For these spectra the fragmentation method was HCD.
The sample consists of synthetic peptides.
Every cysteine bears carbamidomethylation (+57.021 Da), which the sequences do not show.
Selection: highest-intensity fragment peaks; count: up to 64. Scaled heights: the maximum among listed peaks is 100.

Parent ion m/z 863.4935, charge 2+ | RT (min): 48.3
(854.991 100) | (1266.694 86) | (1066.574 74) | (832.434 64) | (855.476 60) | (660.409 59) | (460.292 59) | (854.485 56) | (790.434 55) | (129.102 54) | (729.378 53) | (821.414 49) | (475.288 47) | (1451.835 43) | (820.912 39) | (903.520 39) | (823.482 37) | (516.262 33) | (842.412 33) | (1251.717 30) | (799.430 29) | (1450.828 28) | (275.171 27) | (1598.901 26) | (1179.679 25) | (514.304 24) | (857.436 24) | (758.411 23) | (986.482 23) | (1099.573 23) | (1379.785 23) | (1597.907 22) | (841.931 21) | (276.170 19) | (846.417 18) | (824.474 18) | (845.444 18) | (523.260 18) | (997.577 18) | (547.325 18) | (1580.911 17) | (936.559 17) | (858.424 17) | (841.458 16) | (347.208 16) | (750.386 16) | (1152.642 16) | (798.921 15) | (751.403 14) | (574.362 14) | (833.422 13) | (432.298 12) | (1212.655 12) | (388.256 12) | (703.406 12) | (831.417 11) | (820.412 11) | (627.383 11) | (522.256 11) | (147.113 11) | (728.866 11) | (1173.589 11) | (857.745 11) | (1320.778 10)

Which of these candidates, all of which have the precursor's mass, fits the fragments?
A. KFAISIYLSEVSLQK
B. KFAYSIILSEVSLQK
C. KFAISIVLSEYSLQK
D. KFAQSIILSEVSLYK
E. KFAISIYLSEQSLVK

A (KFAISIYLSEVSLQK).

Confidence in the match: 0.99
Identified fragments: 147.113 y1 | 275.171 y2 | 388.256 y3 | 475.288 y4 | 574.362 y5 | 703.406 y6 | 790.434 y7 | 903.520 y8 | 1066.574 y9 | 1179.679 y10 | 1266.694 y11 | 1379.785 y12 | 1450.828 y13 | 1597.907 y14 | 799.430 y14++ | 276.170 b2 | 347.208 b3 | 460.292 b4 | 547.325 b5 | 660.409 b6 | 823.482 b7 | 936.559 b8 | 1152.642 b10 | 1251.717 b11 | 1451.835 b13 | 129.102 y1-H2O | 432.298 a4 | 854.485 prec-H2O++ | 854.991 prec-NH3++ | 1598.901 y14 M+1